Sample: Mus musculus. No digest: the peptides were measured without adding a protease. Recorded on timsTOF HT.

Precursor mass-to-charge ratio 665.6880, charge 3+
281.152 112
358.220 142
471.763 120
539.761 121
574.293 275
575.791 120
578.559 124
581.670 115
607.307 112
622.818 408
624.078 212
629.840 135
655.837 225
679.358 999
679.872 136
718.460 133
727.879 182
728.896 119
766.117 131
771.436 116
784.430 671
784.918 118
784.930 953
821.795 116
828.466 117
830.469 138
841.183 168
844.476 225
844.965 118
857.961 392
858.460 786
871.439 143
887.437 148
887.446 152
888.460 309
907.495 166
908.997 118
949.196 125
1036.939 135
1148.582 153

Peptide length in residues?
It has 16 residues.

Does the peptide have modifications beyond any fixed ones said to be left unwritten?
No, none to report.

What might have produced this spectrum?
  MTHRTFIPYPLPLFVY | 99%

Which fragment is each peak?
b11++ = 679.358, b13++ 13C = 784.930, b14++ 13C = 858.460, b13++ = 784.430, b10++ = 622.818, b14++ = 857.961, b9++ = 574.293, b12++ = 727.879, b15++ = 907.495, b7 = 887.446, y2 = 281.152

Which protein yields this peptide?
NADH dehydrogenase [ubiquinone] 1 alpha subcomplex subunit 9, mitochondrial (Ndufa9, Q9DC69), residues 283 to 298.

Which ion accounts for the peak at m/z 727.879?
Peak m/z 727.879 -> b12++: the first 12 residues (MTHRTFIPYPLP), charge 2+.